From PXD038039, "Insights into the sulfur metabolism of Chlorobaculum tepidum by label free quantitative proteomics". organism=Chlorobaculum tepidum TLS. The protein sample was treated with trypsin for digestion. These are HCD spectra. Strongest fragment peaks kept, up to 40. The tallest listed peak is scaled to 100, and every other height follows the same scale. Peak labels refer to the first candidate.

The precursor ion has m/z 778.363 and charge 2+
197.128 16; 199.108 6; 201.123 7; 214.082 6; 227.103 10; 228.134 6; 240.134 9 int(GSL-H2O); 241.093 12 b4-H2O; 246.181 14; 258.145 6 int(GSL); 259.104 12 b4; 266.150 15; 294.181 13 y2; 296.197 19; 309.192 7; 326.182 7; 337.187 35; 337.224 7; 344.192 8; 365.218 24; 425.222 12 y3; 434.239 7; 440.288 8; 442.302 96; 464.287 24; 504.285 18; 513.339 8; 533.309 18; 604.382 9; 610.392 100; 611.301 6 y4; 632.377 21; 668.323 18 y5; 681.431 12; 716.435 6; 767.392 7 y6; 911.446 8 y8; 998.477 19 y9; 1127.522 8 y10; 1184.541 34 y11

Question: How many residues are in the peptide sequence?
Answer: Residue count: 16.

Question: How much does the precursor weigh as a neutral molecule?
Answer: 1554.711 Da; that is (m/z − 1.00728) times 2.

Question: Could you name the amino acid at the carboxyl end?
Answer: Lysine, K.

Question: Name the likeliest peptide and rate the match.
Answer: GGGSLGESGSVGWMFK
P(correct): 99%

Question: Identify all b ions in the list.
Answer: b4.

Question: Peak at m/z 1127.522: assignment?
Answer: At m/z 1127.522: y10, corresponding to the last 10 residues (ESGSVGWMFK), charge 1+.

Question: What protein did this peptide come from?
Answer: Probable transcriptional regulatory protein CT1665 (CT1665, Q8KBW7), residues 120 to 135.